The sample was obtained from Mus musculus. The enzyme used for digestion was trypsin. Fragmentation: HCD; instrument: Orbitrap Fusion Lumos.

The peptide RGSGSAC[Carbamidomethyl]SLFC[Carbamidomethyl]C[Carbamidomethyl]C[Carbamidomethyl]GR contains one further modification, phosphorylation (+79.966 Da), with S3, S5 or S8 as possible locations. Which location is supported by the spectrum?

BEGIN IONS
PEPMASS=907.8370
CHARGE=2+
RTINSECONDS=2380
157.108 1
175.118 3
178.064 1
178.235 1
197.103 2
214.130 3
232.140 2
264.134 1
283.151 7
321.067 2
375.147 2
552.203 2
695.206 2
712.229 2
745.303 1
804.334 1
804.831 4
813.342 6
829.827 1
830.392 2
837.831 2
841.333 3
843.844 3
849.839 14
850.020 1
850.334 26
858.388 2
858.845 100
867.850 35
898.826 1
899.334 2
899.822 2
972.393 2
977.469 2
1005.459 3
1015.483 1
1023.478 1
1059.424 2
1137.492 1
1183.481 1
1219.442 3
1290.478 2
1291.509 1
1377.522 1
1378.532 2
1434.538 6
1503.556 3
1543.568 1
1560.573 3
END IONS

y11 at 1377.522 and y12 at 1434.538: consistent with S3, not with S5. y8 at 1059.424, y9 at 1219.442 and y12 at 1434.538 can be explained by S3 but not by S8. The residue carrying it is S3: RGS[Phospho]GSAC[Carbamidomethyl]SLFC[Carbamidomethyl]C[Carbamidomethyl]C[Carbamidomethyl]GR.

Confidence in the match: 0.99
Interpreted peaks: y1 (175.12); y2 (232.14); y4 (552.20); y5 (712.23); y7 (972.39); y8 (1059.42); y9 (1219.44); y10 (1290.48); y11 (1377.52); y12 (1434.54); b2 (214.13); y1-H2O (157.11); y3-NH3 (375.15); y5-NH3 (695.21); y13-H3PO4 (1503.56); y14-H3PO4 (1560.57); b2-NH3 (197.10); b3-H3PO4 (283.15); b8-H3PO4 (745.30); b9-H3PO4 (858.39); b10-H3PO4 (1005.46); prec-H3PO4²⁺ (858.85); prec-H2O²⁺ (898.83); prec-NH3²⁺ (899.33); internal C[Carbamidomethyl]C[Carbamidomethyl] (321.07); y11 13C (1378.53)